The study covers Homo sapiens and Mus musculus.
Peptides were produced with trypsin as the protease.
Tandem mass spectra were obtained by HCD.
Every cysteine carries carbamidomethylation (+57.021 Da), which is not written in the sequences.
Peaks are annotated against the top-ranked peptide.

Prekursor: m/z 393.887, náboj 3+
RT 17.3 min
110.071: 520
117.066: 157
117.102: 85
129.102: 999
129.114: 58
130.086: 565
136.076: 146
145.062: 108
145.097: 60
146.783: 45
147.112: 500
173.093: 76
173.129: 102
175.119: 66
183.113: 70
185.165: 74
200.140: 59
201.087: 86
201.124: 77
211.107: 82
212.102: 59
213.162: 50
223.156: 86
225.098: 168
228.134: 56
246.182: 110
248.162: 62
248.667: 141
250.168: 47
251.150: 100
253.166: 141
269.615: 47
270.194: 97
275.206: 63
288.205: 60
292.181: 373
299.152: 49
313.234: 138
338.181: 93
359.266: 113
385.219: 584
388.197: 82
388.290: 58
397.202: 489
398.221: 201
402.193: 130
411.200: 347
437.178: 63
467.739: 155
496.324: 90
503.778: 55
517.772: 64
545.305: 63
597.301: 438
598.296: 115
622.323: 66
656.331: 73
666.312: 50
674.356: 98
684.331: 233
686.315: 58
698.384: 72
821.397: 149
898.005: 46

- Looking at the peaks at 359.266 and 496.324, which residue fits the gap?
  Peak-to-peak difference 137.058; matches histidine (H), residue mass 137.059.

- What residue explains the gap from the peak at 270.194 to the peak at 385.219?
  The match is aspartate (D): gap 115.025, residue mass 115.027.

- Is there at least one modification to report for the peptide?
  Negative.

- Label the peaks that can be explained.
  y1+ (147.112) | y2+ (246.182) | y3+ (359.266) | y4+ (496.324) | y4++ (248.667) | y5++ (292.181) | y6+ (698.384) | y7++ (398.221) | b2+ (270.194) | b3+ (385.219) | b5+ (597.301) | b5++ (299.152) | b6+ (684.331) | b7+ (821.397) | b7++ (411.200) | b8++ (467.739) | y1-H2O+ (129.102) | y1-NH3+ (130.086) | b2-NH3+ (253.166) | b6-H2O+ (666.312) | b7-H2O++ (402.193) | IV-CO internal (185.165) | IV internal (213.162) | HI-CO internal (223.156) | SH internal (225.098) | HI internal (251.150) | SHI internal (338.181) | PDSH internal (437.178) | H immonium (110.071) | R immonium (129.114)

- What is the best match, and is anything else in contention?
  1. LRDPDSHIVK (prob. 99%)

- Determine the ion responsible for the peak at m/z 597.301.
  m/z 597.301 is labelled b5+, which refers to the first 5 residues (LRDPD), charge 1+.

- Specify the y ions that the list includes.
  y1, y2, y3, y4, y5, y6 and y7.

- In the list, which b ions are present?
  b2, b3, b5, b6, b7 and b8.